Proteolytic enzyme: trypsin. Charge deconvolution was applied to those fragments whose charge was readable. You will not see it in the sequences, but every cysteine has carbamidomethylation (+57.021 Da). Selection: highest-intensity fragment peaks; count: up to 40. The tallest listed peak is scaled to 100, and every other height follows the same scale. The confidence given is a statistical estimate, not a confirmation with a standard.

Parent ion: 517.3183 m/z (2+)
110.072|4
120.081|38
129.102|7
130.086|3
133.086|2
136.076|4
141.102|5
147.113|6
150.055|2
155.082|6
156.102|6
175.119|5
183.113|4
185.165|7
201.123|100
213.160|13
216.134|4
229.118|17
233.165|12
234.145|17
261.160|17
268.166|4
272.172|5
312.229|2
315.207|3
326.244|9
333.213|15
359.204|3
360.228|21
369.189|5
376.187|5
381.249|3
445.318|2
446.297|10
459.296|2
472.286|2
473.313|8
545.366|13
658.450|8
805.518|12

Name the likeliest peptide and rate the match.
DIFLVLVSK
Chance of being right: 99%

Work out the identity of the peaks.
120.081: imm F | 129.102: y1-H2O | 130.086: y1-NH3 | 147.113: y1 | 185.165: LV-CO internal | 201.123: a2 | 213.160: LV internal | 216.134: y2-H2O | 229.118: b2 | 233.165: IF-CO internal | 234.145: y2 | 261.160: IF internal | 312.229: VLV internal | 326.244: LVL internal | 333.213: y3 | 360.228: FLV internal | 376.187: b3 | 446.297: y4 | 473.313: IFLV internal | 545.366: y5 | 658.450: y6 | 805.518: y7

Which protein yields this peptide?
Uncharacterized protein LOC118276642 (LOC118276642, A0A9R0DYB3, Spodoptera frugiperda), residues 443 to 451 (not unique: other genes encoding it, 4).